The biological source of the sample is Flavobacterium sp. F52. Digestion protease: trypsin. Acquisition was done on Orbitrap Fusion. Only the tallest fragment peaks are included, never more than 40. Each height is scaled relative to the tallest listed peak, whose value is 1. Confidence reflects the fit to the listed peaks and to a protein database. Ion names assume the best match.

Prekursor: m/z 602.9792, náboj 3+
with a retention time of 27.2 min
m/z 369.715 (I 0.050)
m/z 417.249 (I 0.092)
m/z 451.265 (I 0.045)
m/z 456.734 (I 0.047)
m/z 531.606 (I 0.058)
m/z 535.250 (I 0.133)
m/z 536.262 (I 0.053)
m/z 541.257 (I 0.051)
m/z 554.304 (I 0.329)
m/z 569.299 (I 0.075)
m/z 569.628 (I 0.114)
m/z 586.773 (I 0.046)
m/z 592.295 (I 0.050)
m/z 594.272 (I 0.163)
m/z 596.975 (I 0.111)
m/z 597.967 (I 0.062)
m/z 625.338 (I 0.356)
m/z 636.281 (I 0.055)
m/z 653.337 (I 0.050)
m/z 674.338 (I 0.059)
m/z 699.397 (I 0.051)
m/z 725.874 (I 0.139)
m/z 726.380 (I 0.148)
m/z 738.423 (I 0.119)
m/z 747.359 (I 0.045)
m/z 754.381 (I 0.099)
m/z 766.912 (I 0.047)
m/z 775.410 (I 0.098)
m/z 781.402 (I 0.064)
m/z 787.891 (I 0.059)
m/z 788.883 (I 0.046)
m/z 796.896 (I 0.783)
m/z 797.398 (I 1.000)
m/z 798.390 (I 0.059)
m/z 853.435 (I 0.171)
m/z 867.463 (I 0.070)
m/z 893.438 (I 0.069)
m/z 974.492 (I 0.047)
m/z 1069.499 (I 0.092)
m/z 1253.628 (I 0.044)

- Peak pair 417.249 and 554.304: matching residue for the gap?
  Gap 137.055: histidine (H), residue mass 137.059.

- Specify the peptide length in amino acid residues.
  15 amino acid residues.

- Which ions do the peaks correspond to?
  417.249 = y3, 554.304 = y4, 625.338 = y5, 738.423 = y6, 369.715 = y6 2+, 867.463 = y7, 796.896 = y13 2+, 853.435 = y14 2+, 754.381 = b7, 1069.499 = b9, 535.250 = b9 2+, 1253.628 = b11, 787.891 = y13-H2O 2+, 596.975 = p-H2O 3+, 797.398 = y13 2+ 13C

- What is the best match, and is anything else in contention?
  TLGNRPDWELAHIER, probability 99%